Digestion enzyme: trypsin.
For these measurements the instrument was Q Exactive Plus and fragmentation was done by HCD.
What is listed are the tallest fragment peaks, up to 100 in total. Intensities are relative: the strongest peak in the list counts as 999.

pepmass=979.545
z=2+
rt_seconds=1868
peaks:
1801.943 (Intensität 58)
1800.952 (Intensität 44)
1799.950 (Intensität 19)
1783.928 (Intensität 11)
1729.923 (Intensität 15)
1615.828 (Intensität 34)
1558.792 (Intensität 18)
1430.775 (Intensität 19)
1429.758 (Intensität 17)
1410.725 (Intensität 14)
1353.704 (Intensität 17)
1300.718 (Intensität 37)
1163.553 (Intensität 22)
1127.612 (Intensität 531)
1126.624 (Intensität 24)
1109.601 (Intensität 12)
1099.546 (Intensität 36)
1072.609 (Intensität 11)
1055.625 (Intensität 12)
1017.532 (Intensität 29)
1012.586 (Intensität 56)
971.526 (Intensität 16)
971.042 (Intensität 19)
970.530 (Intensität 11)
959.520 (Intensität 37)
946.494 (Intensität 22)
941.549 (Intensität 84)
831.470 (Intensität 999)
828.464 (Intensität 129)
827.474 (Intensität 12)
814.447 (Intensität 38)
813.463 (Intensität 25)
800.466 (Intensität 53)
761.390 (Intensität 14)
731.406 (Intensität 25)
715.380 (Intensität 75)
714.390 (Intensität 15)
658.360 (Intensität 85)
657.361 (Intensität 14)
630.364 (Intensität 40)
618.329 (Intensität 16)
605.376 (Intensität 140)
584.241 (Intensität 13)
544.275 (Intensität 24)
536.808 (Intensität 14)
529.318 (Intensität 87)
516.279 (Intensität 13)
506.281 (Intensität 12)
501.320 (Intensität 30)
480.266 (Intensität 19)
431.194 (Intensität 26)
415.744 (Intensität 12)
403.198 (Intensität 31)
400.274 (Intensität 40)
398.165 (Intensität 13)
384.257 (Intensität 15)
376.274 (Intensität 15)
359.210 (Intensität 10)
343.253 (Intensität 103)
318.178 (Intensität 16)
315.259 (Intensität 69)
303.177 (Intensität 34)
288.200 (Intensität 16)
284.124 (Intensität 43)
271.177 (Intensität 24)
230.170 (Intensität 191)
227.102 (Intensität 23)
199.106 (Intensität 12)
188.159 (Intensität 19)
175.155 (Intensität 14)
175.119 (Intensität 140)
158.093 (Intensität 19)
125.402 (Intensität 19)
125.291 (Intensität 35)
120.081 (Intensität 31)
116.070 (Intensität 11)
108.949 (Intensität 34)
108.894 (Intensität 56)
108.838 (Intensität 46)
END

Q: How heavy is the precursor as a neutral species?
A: It comes to 1957.075 Da, via (m/z − 1.00728) × 2.

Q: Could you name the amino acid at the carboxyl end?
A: It is arginine (R).

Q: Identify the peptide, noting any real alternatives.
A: (+229.16)-LGEEGLIADPEGFLLR [very strong]

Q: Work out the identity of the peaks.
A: imm F 120.081; y1-NH3 158.093; y1 175.119; int(PE-CO) 199.106; int(PE) 227.102; tag ion 230.170; y2-NH3 271.177; int(ADP) 284.124; y2 288.200; a1 315.259; int(GFL) 318.178; b1 343.253; y3-NH3 384.257; b2 400.274; int(PEGF) 431.194; a3 501.320; b3 529.318; int(PEGFL) 544.275; y5 605.376; a4 630.364; int(PEGFLL) 657.361; b4 658.360; b5 715.380; a6 800.466; y7-H2O 813.463; y7-NH3 814.447; b6 828.464; y7 831.470; b7 941.549; y8 946.494; parent-H2O++ 970.530; b8 1012.586; y9 1017.532; b9-H2O 1109.601; b9 1127.612; y12 1300.718; b11 1353.704; b12 1410.725; y13 1429.758; y15 1615.828

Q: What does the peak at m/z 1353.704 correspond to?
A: Assignment for m/z 1353.704: b11, i.e. the first 11 residues (LGEEGLIADPE), charge 1+.

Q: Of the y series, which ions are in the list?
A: y1, y2, y5, y7, y8, y9, y12, y13 and y15.

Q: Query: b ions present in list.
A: b1, b2, b3, b4, b5, b6, b7, b8, b9, b11 and b12.

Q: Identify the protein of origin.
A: Endolytic murein transglycosylase (mltG, A0A5P6NBG2), residues 54 to 69.